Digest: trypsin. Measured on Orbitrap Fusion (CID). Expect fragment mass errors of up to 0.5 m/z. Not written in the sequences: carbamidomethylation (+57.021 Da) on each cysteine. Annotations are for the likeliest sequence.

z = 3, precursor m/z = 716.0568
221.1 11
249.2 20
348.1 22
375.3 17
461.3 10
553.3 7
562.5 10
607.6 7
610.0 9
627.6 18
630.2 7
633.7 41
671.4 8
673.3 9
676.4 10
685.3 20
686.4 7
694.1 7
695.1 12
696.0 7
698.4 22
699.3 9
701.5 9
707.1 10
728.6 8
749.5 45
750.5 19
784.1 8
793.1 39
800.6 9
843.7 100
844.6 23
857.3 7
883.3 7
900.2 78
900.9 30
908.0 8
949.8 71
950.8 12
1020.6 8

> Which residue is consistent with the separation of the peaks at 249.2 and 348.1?
The gap comes to 98.9. The residue that fits is valine (V), residue mass 99.1.

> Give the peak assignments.
- 221.1: a2
- 249.2: b2
- 348.1: b3
- 375.3: y7^2
- 461.3: b4
- 553.3: y5
- 562.5: b5
- 607.6: y11^2
- 633.7: y17^3
- 671.4: y12^2
- 673.3: b6-H2O
- 728.6: y13^2
- 749.5: y7
- 750.5: y7 iso1
- 784.1: y14-H2O^2
- 793.1: y14^2
- 843.7: y15^2
- 900.2: y16^2
- 949.8: y17^2
- 1020.6: b9

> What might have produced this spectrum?
TFVLTENQSTYIPVAAVHR
Match confidence: high, 99%
Competing matches: none

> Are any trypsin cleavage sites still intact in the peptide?
The peptide contains none.

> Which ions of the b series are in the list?
b2, b3, b4, b5 and b9.

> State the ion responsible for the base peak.
The peak at m/z 843.7 belongs to y15^2, i.e. the last 15 residues (TENQSTYIPVAAVHR), charge 2+.